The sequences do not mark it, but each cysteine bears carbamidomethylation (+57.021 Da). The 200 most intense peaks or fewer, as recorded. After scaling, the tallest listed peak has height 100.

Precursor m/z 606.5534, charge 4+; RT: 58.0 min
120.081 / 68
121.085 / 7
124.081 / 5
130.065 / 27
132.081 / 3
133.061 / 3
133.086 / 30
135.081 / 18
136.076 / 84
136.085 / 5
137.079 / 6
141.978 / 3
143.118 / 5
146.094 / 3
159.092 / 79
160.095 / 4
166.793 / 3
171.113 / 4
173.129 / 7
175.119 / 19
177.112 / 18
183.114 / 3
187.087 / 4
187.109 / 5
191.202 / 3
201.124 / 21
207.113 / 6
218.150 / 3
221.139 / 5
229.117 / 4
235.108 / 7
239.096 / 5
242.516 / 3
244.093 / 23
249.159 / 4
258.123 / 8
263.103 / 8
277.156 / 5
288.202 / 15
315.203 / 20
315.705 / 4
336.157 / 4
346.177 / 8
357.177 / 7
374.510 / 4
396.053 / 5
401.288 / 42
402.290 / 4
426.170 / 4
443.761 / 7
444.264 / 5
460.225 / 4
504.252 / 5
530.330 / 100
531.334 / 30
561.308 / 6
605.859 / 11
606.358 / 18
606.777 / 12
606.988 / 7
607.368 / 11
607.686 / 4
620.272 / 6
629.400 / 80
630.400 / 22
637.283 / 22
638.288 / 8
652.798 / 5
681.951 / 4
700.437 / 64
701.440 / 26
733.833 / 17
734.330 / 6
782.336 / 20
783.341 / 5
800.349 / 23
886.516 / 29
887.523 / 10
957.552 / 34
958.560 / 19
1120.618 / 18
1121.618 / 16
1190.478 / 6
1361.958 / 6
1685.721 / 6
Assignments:
175.12  y1
288.20  y2
401.29  y3
530.33  y4
629.40  y5
315.20  y5++
700.44  y6
886.52  y7
443.76  y7++
957.55  y8
1120.62  y9
201.12  b2
637.28  b6
800.35  b7
183.11  b2-H2O
346.18  b3-H2O
782.34  b7-H2O
173.13  a2
143.12  int(AV-CO)
171.11  int(AV)
207.11  int(YA-CO)
229.12  int(VE)
235.11  int(YA)
244.09  int(DQ)
249.16  int(LY-CO)
258.12  int(AW)
263.10  int(FD)
277.16  int(LY)
336.16  int(TYA)
357.18  int(DQL)
120.08  F immonium
136.08  Y immonium
159.09  W immonium
121.09  F immonium M+1
137.08  Y immonium M+1
160.10  W immonium M+1
315.71  y5++ M+1
402.29  y3 M+1
444.26  y7++ M+1
531.33  y4 M+1
630.40  y5 M+1
638.29  b6 M+1
701.44  y6 M+1
783.34  b7-H2O M+1
887.52  y7 M+1
958.56  y8 M+1
1121.62  y9 M+1
Peptide call: VTYASDYFDQLYAWAVELIR
P(correct): 0.99
Modifications: none | Mass error: -0.0 ppm | Bond coverage: 12 of 19 | Observed mass: 2422.184 Da | Order not fixed by the main ion series: V1-T2, Y3-D6, F8-L11

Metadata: Species: Homo sapiens. Peptides were generated by digestion with trypsin. The fragments were produced by HCD.